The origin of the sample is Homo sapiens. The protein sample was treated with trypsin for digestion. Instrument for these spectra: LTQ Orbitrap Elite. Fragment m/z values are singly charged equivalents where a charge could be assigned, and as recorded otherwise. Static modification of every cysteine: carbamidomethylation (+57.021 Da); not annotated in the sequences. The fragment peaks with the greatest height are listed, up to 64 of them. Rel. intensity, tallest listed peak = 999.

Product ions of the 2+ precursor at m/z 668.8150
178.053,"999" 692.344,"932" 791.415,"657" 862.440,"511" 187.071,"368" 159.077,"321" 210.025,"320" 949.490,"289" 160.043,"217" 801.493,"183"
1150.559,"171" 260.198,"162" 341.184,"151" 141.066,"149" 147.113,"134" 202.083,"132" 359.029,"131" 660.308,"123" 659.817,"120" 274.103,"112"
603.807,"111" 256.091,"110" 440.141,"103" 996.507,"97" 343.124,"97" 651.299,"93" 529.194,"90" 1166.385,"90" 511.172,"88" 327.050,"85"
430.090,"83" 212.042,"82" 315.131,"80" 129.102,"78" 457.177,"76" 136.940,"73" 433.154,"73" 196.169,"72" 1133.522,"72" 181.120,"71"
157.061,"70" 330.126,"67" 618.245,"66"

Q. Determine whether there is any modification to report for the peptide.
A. No.

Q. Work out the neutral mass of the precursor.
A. With 1.00728 as the proton mass, (m/z − 1.00728) × 2 = 1335.615 Da.

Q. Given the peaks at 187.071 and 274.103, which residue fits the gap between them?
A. Peak-to-peak difference 87.032; matches serine (S), residue mass 87.032.

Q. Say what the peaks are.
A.
  147.113 y_1 +K
  260.198 y_2 +L
  692.344 y_6
  791.415 y_7 +V
  862.440 y_8 +A
  949.490 y_9 +S
  1150.559 y_11 +SN
  187.071 b_2 +GE
  274.103 b_3 +S
  129.102 y_1-H2O
  1133.522 y_11-NH3
  256.091 b_3-H2O
  529.194 b_6-NH3
  159.077 a_2
  659.817 precursor-H2O^2
  660.308 precursor-NH3^2
  202.083 int(SN)
  433.154 int(STED)

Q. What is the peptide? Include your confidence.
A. GESNSAVSTEDLK
Estimated probability: 99%
Lower-ranked matches: -

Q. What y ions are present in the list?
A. y1, y2, y6, y7, y8, y9 and y11.

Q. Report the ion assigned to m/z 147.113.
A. m/z 147.113 represents y_1, namely the last residue (K), charge 1+.